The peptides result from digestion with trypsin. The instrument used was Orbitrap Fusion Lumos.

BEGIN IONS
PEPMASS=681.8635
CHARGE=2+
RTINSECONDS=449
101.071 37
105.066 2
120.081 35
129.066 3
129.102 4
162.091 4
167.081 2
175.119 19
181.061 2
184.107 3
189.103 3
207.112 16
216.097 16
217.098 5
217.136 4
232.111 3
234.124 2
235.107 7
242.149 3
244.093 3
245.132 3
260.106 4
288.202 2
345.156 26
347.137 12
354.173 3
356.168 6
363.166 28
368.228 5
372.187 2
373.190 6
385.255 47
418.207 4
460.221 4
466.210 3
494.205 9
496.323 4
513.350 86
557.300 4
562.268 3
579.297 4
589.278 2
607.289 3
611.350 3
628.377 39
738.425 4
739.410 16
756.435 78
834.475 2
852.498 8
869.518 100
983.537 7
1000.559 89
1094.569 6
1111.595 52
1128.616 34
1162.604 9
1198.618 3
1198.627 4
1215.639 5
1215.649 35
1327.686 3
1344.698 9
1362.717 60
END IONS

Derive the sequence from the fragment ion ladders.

The neutral mass of the precursor (m/z 681.8635, 2+) is 1361.712 Da.

y ladder (C-terminus first), start = water + proton (19.018):
y1 175.119: +156.101 = R
y2 288.202: +113.083 = L/I
y3 385.255: +97.053 = P
y4 513.350: +128.095 = K
y5 628.377: +115.027 = D
y6 756.435: +128.058 = Q
y7 869.518: +113.083 = L/I
y8 1000.559: +131.041 = M
y9 1128.616: +128.057 = Q
y10 1215.649: +87.033 = S
Difference between MH+ and the last y ion: 147.07 = F

b ladder, starting at 1.007 for a proton, read from the N-terminus:
b2 235.107: +234.100 = a gap, perhaps A + Y, or F + S, or H + P
b3 363.166: +128.059 = Q
b4 494.205: +131.039 = M
b5 607.289: +113.084 = L/I

The peptide matched here is FSQMLQDKPLR; its mass is calculated as 1361.713 Da. Caveat: nothing in these steps tells L from I.

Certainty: confident, 99%
Explained peaks: 175.119: y1, 288.202: y2, 385.255: y3, 513.350: y4, 628.377: y5, 756.435: y6, 869.518: y7, 1000.559: y8, 1128.616: y9, 1215.649: y10, 235.107: b2, 363.166: b3, 494.205: b4, 607.289: b5, 368.228: y3-NH3, 496.323: y4-NH3, 611.350: y5-NH3, 738.425: y6-H2O, 739.410: y6-NH3, 852.498: y7-NH3, 983.537: y8-NH3, 1111.595: y9-NH3, 1198.627: y10-NH3, 217.098: b2-H2O, 345.156: b3-H2O, 589.278: b5-H2O, 207.112: a2, 466.210: a4, 579.297: a5, 1362.717: precursor, 216.097: internal-SQ, 217.136: internal-ML-CO, 232.111: internal-QM-CO, 242.149: internal-LQ, 244.093: internal-QD, 245.132: internal-ML, 260.106: internal-QM, 347.137: internal-SQM, 372.187: internal-QDK, 373.190: internal-QML, 460.221: internal-SQML, 101.071: Imm-Q, 120.081: Imm-F